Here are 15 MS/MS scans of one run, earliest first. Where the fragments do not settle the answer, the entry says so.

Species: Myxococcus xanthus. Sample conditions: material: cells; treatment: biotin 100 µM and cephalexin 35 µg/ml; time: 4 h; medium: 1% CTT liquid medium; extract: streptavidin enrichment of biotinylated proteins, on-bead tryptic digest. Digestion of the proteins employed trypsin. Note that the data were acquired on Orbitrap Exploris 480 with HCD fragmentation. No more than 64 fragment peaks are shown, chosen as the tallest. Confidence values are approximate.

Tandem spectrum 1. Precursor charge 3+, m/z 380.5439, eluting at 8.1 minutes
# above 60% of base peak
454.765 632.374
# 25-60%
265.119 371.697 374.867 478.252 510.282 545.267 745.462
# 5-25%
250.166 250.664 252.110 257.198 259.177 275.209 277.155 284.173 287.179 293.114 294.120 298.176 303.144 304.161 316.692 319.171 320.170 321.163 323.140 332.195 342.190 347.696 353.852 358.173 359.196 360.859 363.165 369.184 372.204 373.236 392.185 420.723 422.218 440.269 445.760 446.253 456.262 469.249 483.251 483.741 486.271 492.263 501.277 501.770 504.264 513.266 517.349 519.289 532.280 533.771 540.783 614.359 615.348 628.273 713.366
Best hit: TEYIDNKKK via the M+1 peak
Chance of being right: 0.99
Not ruled out: -
Chemical formula: C50H83N13O17 | Monoisotopic mass: 1137.6030 Da | Matched intensity: 42% | Stretches of unproven order: N6-K7
Peak identities:
m/z 250.66: y4-NH3^2
m/z 257.20: y2-H2O
m/z 259.18: y4^2
m/z 275.21: y2
m/z 316.69: y5^2
m/z 358.17: int DNK
m/z 373.24: y6^2
m/z 392.19: int YID
m/z 445.76: y7-H2O^2
m/z 446.25: y7-NH3^2
m/z 454.77: y7^2
m/z 486.27: int DNKK
m/z 510.28: y8-H2O^2
m/z 517.35: y4
m/z 519.29: y8^2
m/z 614.36: y5-H2O
m/z 615.35: y5-NH3
m/z 632.37: y5
m/z 745.46: y6

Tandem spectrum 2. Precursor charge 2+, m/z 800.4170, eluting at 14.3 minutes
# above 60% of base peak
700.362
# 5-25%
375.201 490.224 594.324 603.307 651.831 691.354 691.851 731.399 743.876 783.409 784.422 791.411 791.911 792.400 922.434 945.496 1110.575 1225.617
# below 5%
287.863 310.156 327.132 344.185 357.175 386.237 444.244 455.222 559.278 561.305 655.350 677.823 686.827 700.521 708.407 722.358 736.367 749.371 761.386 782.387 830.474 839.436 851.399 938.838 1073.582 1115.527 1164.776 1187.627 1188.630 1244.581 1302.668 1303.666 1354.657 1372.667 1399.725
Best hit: ISPN[Deamidated]NKDVAVESVAR
Chance of being right: 0.90
Not ruled out: ISPNN[Deamidated]KDVAVESVAR, 0.10
The peaks do not settle the modification site.
Chemical formula: C67H114N20O25 | Monoisotopic mass: 1598.8264 Da | Matched intensity: 62% | Stretches of unproven order: A9-V10, E11-R15
Peak identities (first sequence):
m/z 327.13: int PN[Deamidated]N
m/z 455.22: int PN[Deamidated]NK
m/z 561.31: y5
m/z 594.32: y11^2
m/z 651.83: y12^2
m/z 655.35: b6
m/z 691.35: y13-H2O^2
m/z 691.85: y13-NH3^2
m/z 700.36: y13^2
m/z 731.40: y7
m/z 743.88: y14^2
m/z 791.41: precursor-H2O^2
m/z 791.91: precursor-NH3^2
m/z 830.47: y8
m/z 945.50: y9
m/z 1073.58: y10
m/z 1187.63: y11
m/z 1188.63: y11 13C
m/z 1302.67: y12
m/z 1303.67: y12 13C
m/z 1399.73: y13

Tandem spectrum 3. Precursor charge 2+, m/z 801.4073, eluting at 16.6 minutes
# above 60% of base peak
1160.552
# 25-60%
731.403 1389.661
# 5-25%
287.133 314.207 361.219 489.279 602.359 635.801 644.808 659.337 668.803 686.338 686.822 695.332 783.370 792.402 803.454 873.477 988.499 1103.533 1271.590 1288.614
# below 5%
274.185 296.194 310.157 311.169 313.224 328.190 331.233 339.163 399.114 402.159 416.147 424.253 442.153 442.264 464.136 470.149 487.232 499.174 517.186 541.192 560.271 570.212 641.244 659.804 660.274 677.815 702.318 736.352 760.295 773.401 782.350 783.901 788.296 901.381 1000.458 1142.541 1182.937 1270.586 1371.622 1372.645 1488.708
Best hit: LVTQGDDAAELQSVR
Chance of being right: 0.50
Not ruled out: LVTQGDDAAEIQSVR, 0.50
The I/L forms fit the peaks equally well.
Peak identities (first sequence):
m/z 274.19: y2
m/z 287.13: int TQG
m/z 296.19: b3-H2O
m/z 314.21: b3
m/z 361.22: y3
m/z 402.16: int TQGD
m/z 424.25: b4-H2O
m/z 442.26: b4
m/z 489.28: y4
m/z 602.36: y5
m/z 635.80: y12-H2O^2
m/z 644.81: y12^2
m/z 686.34: y13-H2O^2
m/z 686.82: y13-NH3^2
m/z 695.33: y13^2
m/z 731.40: y6
m/z 736.35: y14-NH3^2
m/z 792.40: precursor-H2O^2
m/z 873.48: y8
m/z 988.50: y9
m/z 1000.46: b10
m/z 1103.53: y10
m/z 1142.54: y11-H2O
m/z 1160.55: y11
m/z 1270.59: y12-H2O
m/z 1271.59: y12-NH3
m/z 1288.61: y12
m/z 1372.65: y13-NH3
m/z 1389.66: y13
m/z 1488.71: y14

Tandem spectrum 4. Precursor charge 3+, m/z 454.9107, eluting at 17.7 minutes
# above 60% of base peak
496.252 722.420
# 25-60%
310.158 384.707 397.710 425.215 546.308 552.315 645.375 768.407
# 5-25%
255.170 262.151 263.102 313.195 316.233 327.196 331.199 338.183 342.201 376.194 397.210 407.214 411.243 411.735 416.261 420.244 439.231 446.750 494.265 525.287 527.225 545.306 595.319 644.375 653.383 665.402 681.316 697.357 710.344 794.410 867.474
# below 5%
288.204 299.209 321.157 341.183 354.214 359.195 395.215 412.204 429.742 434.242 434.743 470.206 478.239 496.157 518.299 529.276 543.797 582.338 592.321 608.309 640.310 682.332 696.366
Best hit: KLGK[Biotin]DVAYSR
Chance of being right: 0.50
Not ruled out: K[Biotin]LGKDVAYSR, 0.35
The peaks do not settle the modification site.
Peak identities (first sequence):
m/z 262.15: y2
m/z 299.21: b3
m/z 327.20: b4^2
m/z 376.19: b5-NH3^2
m/z 384.71: b5^2
m/z 425.22: y3
m/z 434.24: b6^2
m/z 434.74: b6^2 13C
m/z 478.24: y4-H2O
m/z 496.25: y4
m/z 525.29: int LGK[Biotin]
m/z 527.23: int GK[Biotin]D
m/z 595.32: y5
m/z 640.31: int LGK[Biotin]D
m/z 653.38: b4
m/z 710.34: y6
m/z 768.41: b5
m/z 867.47: b6

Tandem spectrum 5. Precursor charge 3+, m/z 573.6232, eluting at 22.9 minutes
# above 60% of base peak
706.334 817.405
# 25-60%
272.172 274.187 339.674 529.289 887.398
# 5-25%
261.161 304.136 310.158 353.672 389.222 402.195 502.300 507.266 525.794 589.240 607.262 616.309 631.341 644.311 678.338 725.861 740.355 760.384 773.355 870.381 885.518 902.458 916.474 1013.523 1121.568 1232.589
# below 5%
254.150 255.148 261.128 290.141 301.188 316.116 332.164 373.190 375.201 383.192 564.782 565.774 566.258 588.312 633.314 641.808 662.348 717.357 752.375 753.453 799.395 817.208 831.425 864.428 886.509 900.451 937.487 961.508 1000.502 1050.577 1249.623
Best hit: HDK[Biotin]VPVGEELDVR
Chance of being right: 0.85
Not ruled out: -
Chemical formula: C74H119N21O24S | Monoisotopic mass: 1717.8458 Da | Matched intensity: 53% | Stretches of unproven order: H1-K3, L10-D11, V12-R13
Peak identities:
m/z 254.15: int PVG
m/z 274.19: y2
m/z 304.14: b3^2
m/z 316.12: int GEE
m/z 353.67: b4^2
m/z 383.19: int PVGE
m/z 402.20: b5^2
m/z 502.30: y4
m/z 507.27: y9^2
m/z 607.26: b3
m/z 631.34: y5
m/z 678.34: a4
m/z 706.33: b4
m/z 760.38: y6
m/z 799.40: y7-H2O
m/z 817.41: y7
m/z 902.46: b6
m/z 916.47: y8
m/z 1013.52: y9

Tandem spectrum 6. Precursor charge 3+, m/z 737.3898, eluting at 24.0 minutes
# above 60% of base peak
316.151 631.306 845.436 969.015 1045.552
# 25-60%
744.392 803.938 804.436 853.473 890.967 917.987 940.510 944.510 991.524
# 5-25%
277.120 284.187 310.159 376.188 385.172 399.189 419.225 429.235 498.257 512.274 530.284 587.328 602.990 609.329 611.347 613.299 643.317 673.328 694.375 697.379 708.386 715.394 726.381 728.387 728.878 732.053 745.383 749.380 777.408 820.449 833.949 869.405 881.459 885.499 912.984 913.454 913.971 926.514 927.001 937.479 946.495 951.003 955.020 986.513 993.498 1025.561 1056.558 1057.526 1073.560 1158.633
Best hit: no confident match

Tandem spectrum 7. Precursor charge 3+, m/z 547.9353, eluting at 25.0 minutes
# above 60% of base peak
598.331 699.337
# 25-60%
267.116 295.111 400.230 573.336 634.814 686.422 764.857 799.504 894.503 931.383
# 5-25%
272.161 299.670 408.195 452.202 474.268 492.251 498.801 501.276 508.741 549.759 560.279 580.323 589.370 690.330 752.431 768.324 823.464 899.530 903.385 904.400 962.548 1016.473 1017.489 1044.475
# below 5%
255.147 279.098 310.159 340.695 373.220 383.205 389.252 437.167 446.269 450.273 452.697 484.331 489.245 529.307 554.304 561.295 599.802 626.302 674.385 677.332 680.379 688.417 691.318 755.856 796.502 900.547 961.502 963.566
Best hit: LMEAVDSYIPTPQR plus a sodium ion in place of a proton (+21.982 Da), site not determined
Chance of being right: 0.90
Not ruled out: -
Peak identities:
m/z 299.67: y5^2
m/z 383.21: y3-NH3
m/z 400.23: y3
m/z 437.17: int EAVD[Cation:Na]
m/z 501.28: y4
m/z 549.76: y9^2
m/z 580.32: y5-H2O
m/z 598.33: y5
m/z 626.30: y11-NH3^2
m/z 634.81: y11^2
m/z 690.33: y12-H2O^2
m/z 699.34: y12^2
m/z 755.86: y13-H2O^2
m/z 764.86: y13^2
m/z 768.32: b7
m/z 903.39: a8
m/z 931.38: b8
m/z 961.50: y8
m/z 1016.47: a9
m/z 1044.48: b9

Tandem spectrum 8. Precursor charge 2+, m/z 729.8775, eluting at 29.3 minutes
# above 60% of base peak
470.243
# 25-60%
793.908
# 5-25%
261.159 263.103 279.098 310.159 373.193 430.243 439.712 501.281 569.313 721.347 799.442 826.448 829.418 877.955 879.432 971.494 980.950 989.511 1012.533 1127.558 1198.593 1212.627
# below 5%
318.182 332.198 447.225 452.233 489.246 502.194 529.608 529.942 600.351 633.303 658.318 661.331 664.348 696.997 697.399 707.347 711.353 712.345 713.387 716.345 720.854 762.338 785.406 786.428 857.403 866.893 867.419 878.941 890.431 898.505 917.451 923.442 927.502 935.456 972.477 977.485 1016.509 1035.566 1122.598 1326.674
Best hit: unidentified

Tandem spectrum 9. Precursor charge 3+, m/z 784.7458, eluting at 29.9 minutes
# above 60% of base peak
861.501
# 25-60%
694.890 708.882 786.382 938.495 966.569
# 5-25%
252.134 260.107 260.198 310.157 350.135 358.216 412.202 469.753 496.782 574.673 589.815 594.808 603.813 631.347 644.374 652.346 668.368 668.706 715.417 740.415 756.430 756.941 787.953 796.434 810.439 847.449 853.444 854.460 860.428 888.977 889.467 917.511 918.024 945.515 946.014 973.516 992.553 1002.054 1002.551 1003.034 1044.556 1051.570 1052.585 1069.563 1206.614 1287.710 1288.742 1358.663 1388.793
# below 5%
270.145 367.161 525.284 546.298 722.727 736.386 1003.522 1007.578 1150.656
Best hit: GEYLGK[Biotin]TVQVIPHVTDEIK
Chance of being right: 0.40
Not ruled out: -
Peak identities:
m/z 260.20: y2
m/z 350.14: b3
m/z 469.75: y8^2
m/z 631.35: y11-NH3^2
m/z 722.73: y17^3
m/z 938.50: y8
m/z 945.52: y15^2
m/z 946.01: y15^2 13C
m/z 1002.05: y16^2
m/z 1002.55: y16^2 13C
m/z 1051.57: y9
m/z 1150.66: y10

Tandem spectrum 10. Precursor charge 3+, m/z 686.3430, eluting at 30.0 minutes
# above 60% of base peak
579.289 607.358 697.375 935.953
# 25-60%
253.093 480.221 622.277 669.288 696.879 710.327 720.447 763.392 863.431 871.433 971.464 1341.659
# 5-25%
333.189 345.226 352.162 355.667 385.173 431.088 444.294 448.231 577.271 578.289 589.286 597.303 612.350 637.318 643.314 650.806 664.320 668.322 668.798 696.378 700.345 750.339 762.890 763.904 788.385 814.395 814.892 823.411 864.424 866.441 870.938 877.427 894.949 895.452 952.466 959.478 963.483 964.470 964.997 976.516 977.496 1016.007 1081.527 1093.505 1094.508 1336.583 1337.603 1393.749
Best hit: IGTSHFSFSENEIYVLGR via the M+1 peak
Chance of being right: 0.90
Not ruled out: -
Chemical formula: C93H138N24O29 | Monoisotopic mass: 2055.0062 Da | Matched intensity: 19% | Taxon: Myxococcus xanthus | Stretches of unproven order: I1-F6, S7-F8, N11-E12, L16-R18
Peak identities:
m/z 345.23: y3
m/z 444.29: y4
m/z 607.36: y5
m/z 643.31: b6
m/z 668.80: b12^2
m/z 720.45: y6
m/z 877.43: b8
m/z 964.47: b9
m/z 1093.51: b10
m/z 1094.51: b10 13C
m/z 1336.58: b12

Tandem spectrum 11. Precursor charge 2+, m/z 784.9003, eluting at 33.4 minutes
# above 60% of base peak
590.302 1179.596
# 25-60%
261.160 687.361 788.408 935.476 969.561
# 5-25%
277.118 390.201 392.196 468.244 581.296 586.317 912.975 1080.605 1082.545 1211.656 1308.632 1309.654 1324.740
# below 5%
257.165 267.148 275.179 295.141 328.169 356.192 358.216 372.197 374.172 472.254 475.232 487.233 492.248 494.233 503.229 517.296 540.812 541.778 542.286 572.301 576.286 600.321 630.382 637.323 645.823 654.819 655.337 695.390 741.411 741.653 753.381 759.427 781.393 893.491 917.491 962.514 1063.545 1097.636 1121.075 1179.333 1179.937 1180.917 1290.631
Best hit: LFEPFFTTK[Biotin]GR
Chance of being right: 0.90
Not ruled out: -
Chemical formula: C75H109N17O18S | Monoisotopic mass: 1567.7857 Da | Matched intensity: 75% | Stretches of unproven order: L1-F2, K9-R11
Peak identities:
m/z 261.16: b2
m/z 277.12: int FE
m/z 374.17: int FEP
m/z 390.20: b3
m/z 392.20: int PFF
m/z 468.24: y6^2
m/z 541.78: y7^2
m/z 581.30: y8-H2O^2
m/z 586.32: y3
m/z 590.30: y8^2
m/z 645.82: y9-H2O^2
m/z 654.82: y9^2
m/z 687.36: y4
m/z 781.39: b6
m/z 788.41: y5
m/z 935.48: y6
m/z 1082.55: y7
m/z 1179.60: y8
m/z 1290.63: y9-H2O
m/z 1308.63: y9

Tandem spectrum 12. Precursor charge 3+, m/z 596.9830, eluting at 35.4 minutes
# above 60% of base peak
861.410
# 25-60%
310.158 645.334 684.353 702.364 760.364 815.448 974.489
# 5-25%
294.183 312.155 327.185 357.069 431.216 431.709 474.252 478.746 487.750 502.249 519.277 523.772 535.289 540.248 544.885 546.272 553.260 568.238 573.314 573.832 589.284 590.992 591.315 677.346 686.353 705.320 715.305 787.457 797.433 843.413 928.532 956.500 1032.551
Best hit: K[Biotin]FSLILTDVDHFK
Chance of being right: 0.90
Not ruled out: -
Chemical formula: C84H129N19O22S | Monoisotopic mass: 1787.9280 Da | Matched intensity: 73% | Taxon: Myxococcus xanthus | Stretches of unproven order: K1-F2, D10-H11, F12-K13
Peak identities:
m/z 294.18: y2
m/z 327.19: a1
m/z 431.22: y7^2
m/z 474.25: a2
m/z 478.75: y8-H2O^2
m/z 487.75: y8^2
m/z 502.25: b2
m/z 535.29: y9-H2O^2
m/z 546.27: y4
m/z 589.28: b3
m/z 591.32: precursor-NH3^3
m/z 645.33: y5
m/z 684.35: b4-H2O
m/z 702.36: b4
m/z 760.36: y6
m/z 787.46: a5
m/z 797.43: b5-H2O
m/z 815.45: b5
m/z 861.41: y7
m/z 928.53: b6
m/z 974.49: y8

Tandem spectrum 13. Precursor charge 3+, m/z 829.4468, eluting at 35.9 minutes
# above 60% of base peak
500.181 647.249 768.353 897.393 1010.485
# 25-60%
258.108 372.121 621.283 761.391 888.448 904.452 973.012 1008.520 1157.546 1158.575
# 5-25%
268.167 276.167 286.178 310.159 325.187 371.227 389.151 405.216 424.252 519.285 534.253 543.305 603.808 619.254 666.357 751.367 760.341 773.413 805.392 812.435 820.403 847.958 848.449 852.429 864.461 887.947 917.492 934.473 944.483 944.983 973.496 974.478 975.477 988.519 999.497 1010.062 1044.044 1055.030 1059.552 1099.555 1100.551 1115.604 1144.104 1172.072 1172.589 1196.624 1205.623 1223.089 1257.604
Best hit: VVSLAAGLASATFTHAAGVPAVFDGR via the M+1 peak
Chance of being right: 0.99
Not ruled out: -
Chemical formula: C112H177N31O33 | Monoisotopic mass: 2484.3125 Da | Matched intensity: 23% | Taxon: Myxococcus xanthus | Stretches of unproven order: S10-T14, G18-V19, P20-R26
Peak identities:
m/z 268.17: b3-H2O
m/z 286.18: b3
m/z 761.39: y7
m/z 852.43: y17^2
m/z 887.95: y18^2
m/z 888.45: y18^2 13C
m/z 917.49: y9
m/z 944.48: y19^2
m/z 944.98: y19^2 13C
m/z 973.01: y20^2
m/z 988.52: y10
m/z 999.50: y21-H2O^2
m/z 1008.52: y21^2
m/z 1044.04: y22^2
m/z 1059.55: y11
m/z 1144.10: y24^2
m/z 1196.62: y12

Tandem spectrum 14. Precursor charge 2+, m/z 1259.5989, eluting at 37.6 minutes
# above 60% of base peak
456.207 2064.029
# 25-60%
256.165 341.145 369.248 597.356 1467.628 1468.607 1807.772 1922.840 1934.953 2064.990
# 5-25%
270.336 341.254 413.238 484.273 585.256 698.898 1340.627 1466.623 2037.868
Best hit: LAALLDPDSFEEFDKELEPQDP
Chance of being right: 0.60
Not ruled out: -
Peak identities:
m/z 256.17: b3
m/z 341.15: y3-H2O
m/z 341.25: a4
m/z 369.25: b4
m/z 413.24: int ALLD
m/z 456.21: y4
m/z 597.36: b6

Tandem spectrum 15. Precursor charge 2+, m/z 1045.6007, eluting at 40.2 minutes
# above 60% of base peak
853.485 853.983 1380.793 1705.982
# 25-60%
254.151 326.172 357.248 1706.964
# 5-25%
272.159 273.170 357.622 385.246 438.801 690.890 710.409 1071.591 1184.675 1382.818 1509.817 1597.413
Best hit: LTGLPVEPVLSAK[Biotin]ADILK
Chance of being right: 0.30
Not ruled out: -
Peak identities:
m/z 254.15: b3-H2O
m/z 272.16: b3
m/z 326.17: int PVE
m/z 357.25: a4
m/z 385.25: b4
m/z 690.89: y11^2
m/z 710.41: b7
m/z 853.49: y14^2
m/z 853.98: y14^2 13C
m/z 1071.59: y8
m/z 1184.68: y9
m/z 1380.79: y11
m/z 1509.82: y12
m/z 1705.98: y14